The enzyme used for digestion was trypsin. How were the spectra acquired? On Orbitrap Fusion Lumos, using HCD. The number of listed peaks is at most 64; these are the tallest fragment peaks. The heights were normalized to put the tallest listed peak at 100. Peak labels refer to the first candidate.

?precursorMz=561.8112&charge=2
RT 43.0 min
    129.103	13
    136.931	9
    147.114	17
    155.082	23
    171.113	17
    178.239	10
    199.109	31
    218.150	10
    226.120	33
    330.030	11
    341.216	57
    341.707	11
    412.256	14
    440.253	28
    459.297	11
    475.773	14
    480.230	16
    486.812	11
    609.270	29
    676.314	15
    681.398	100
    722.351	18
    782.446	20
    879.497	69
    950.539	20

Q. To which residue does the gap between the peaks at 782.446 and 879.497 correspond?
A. The spacing comes out at 97.051. That corresponds to proline (P), residue mass 97.053.

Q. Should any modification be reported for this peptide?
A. Nope.

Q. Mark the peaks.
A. 147.114 -> y(1), 341.216 -> y(3), 412.256 -> y(4), 681.398 -> y(7), 782.446 -> y(8), 879.497 -> y(9), 440.253 -> y(9) 2+, 950.539 -> y(10), 475.773 -> y(10) 2+, 129.103 -> y(1)-H2O, 155.082 -> b(2)-H2O, 226.120 -> b(3)-H2O, 171.113 -> int. PT-CO, 199.109 -> int. PT

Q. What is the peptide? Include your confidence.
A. ATAPTPTAAPPK (high)

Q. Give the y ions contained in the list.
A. y1, y3, y4, y7, y8, y9 and y10.

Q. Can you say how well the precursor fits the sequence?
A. Theory gives m/z 561.8113; the error is then -0.2 ppm.

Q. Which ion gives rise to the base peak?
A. m/z: 681.398 | Ion: y(7) | Description: the last 7 residues (PTAAPPK), charge 1+